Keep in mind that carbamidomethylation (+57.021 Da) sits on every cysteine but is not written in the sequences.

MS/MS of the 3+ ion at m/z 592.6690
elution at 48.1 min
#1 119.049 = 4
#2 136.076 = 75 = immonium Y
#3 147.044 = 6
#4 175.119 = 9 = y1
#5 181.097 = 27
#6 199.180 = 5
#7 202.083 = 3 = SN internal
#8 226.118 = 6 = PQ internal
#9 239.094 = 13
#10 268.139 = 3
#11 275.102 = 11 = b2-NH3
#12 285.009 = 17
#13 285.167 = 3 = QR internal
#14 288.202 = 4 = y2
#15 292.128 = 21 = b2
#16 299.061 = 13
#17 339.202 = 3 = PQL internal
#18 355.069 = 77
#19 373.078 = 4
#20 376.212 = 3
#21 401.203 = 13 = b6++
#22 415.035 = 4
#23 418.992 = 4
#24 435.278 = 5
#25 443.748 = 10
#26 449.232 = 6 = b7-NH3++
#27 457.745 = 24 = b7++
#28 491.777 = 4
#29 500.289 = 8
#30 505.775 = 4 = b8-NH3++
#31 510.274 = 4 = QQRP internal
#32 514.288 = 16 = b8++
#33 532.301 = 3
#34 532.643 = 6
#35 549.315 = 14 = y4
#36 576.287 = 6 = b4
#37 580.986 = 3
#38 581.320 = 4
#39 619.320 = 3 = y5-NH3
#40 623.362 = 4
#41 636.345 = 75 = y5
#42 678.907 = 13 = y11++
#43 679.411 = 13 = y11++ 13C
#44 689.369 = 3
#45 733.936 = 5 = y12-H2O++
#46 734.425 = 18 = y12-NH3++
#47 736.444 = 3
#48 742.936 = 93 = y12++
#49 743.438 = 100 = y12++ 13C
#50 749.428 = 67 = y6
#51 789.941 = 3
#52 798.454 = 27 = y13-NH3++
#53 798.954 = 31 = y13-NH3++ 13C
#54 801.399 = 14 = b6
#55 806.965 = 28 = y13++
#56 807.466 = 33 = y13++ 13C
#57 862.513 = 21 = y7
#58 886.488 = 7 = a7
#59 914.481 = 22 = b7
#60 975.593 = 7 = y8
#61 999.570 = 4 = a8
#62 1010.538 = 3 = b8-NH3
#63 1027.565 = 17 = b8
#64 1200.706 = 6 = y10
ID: YQQRPQLLISNFIR
Conf.: confident
Alternatives: none close
Modifications: none; Mass error: +0.5 ppm; Matched intensity: 78%; Protein match: Uridine phosphorylase 2 (UPP2, O95045); Protein positions: 297-310; Stretches of unproven order: P5-Q6, N11-F12

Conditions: The specimen is from Homo sapiens. MS/MS fragmentation: HCD.